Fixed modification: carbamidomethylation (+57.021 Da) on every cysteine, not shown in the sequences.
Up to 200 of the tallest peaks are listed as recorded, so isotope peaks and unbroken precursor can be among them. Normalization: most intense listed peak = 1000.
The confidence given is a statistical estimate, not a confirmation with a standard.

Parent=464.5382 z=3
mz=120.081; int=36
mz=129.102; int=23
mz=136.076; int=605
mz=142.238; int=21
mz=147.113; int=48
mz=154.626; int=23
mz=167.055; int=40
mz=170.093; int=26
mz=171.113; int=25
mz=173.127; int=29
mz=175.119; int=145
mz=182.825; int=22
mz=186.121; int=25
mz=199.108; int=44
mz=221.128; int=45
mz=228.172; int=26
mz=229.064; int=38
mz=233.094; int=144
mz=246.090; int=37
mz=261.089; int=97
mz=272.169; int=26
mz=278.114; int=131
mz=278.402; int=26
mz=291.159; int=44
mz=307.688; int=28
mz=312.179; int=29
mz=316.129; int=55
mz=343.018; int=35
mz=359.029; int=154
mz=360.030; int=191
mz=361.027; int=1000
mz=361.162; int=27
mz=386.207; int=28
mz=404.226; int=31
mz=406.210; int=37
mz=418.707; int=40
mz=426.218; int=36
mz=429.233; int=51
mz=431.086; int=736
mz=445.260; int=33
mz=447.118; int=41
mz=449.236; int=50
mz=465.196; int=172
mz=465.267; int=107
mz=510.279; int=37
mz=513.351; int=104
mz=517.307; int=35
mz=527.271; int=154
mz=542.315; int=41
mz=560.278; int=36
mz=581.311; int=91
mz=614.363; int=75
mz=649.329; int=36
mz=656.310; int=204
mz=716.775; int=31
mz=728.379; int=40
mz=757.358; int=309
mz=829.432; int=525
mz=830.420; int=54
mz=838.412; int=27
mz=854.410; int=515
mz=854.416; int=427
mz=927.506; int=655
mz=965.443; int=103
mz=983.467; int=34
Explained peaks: 175.119 -> y1, 312.179 -> y2, 426.218 -> y3, 527.271 -> y4, 656.310 -> y5, 757.358 -> y6, 854.410 -> y7, 983.467 -> y8, 278.114 -> b2, 418.707 -> y7-H2O 2+, 965.443 -> y8-H2O, 261.089 -> b2-NH3, 136.076 -> imm(Y)
Match: YNMEPTETNHR
Match probability: 0.99
Calculated monoisotopic mass: 1390.5936 Da; Precursor error: -0.6 ppm; Matched intensity: 30%; Cleavages seen: 9 of 10; Observed mass: 1390.593 Da

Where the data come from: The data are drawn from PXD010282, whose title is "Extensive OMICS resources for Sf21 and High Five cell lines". The study covers Spodoptera frugiperda and Trichoplusia ni. Conditions of this sample: strain: High Five; material: cells; extract: tryptic peptides, high pH reversed-phase prefractionated; method: MaxQuant Andromeda peak list, HCD FTMS. The protein sample was treated with trypsin for digestion. Multiply charged fragments may be listed at their singly charged m/z, since the data were charge-deconvoluted.